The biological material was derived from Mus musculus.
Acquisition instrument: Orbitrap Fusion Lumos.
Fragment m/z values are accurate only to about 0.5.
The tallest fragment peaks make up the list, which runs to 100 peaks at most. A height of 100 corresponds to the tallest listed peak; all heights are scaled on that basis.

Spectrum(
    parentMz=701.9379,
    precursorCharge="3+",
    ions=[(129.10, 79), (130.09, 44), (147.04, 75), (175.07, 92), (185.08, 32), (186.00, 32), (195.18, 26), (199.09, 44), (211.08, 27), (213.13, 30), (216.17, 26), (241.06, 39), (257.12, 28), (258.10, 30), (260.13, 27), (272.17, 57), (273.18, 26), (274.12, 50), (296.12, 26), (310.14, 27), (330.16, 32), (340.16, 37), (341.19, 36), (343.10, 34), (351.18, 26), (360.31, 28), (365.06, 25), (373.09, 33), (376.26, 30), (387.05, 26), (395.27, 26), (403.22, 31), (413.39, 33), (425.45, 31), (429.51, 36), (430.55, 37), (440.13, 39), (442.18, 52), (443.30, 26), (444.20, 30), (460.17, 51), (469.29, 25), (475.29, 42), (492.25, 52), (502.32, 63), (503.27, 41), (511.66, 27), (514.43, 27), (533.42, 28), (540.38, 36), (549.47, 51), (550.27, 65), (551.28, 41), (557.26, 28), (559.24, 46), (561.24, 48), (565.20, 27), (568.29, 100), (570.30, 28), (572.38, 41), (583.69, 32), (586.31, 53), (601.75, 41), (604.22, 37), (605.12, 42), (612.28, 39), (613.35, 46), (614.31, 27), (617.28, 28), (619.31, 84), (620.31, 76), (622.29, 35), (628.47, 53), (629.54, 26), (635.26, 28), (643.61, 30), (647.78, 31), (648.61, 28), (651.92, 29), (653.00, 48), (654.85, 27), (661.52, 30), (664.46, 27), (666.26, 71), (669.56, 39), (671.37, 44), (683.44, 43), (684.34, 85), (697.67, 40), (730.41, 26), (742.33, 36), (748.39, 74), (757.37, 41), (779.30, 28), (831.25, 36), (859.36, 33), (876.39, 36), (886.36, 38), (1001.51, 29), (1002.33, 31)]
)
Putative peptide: RADSES(ph)EEDEQESEEVR
P(correct): 0.90
Other possibilities: RADS(ph)ESEEDEQESEEVR, 0.05
Same sequence; the site is what is uncertain.
Chemical formula: C77H123N24O43P
Fragment matches (top candidate):
ion	m/z
y1	175.07
y2	274.12
y3	403.22
y5	619.31
y5^2+	310.14
y6	748.39
y7	876.39
y9^2+	561.24
b3	343.10
b5	559.24
b9^2+	550.27
y2-NH3	257.12
y6-H2O	730.41
b2-NH3	211.08
a1	129.10
parent-H3PO4^3+	669.56